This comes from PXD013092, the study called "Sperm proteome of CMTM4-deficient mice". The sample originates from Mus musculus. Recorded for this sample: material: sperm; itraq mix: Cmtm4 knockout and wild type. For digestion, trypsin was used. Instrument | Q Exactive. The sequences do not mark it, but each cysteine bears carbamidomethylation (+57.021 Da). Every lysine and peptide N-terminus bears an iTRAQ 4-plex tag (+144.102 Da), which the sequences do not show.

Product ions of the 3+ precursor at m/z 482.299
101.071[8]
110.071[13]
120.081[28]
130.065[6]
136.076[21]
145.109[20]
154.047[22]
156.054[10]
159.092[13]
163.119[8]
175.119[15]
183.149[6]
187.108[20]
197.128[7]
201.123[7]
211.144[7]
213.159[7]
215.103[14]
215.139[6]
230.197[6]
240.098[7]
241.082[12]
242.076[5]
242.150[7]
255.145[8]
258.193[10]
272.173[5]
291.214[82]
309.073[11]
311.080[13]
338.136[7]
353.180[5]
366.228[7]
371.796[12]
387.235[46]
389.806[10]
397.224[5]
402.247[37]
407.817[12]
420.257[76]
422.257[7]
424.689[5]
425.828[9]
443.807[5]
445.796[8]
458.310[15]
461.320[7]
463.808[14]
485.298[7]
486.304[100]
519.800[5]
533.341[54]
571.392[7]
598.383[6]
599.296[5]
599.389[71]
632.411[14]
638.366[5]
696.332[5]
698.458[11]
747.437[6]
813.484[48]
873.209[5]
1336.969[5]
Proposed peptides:
#1 IEVLVDVLEK, probability 0.99
Mods: only the fixed ones; Share of listed intensity explained: 62%; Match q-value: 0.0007; Protein match: Beta-1,4 N-acetylgalactosaminyltransferase 2 (B4galnt2, Q09199); Location: 355-364; Observed mass: 1443.875 Da; Residues whose order the peaks leave open: none
Matched peaks:
145.109	whole tag
187.108	int. VD-CO
213.159	int. VL
215.103	int. VD
230.197	a1
258.193	b1
291.214	y1
387.235	b2
402.247	y2-H2O
420.257	y2
458.310	a3
486.304	b3
533.341	y3
571.392	a4
599.389	b4
632.411	y4
698.458	b5
747.437	y5
813.484	b6